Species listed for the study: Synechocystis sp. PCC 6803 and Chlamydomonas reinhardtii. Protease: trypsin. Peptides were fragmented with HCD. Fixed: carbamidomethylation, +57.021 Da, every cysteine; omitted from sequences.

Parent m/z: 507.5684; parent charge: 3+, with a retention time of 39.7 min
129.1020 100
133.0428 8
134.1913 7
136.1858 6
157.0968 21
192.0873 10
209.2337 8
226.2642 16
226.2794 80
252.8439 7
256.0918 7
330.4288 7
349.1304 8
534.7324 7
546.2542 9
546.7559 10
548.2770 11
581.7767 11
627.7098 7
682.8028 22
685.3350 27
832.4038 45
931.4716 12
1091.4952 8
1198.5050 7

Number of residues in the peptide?
Residue count: 14.

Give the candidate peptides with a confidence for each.
GVDSACVFHNASTR
Posterior probability: 0.99

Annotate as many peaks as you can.
129.10 is a2; 133.04 is immonium C(cam); 157.10 is b2; 546.25 is y9(2+); 546.76 is y9(2+)+i; 548.28 is y5; 581.78 is y10(2+); 682.80 is y12(2+); 685.34 is y6; 832.40 is y7; 931.47 is y8; 1091.50 is y9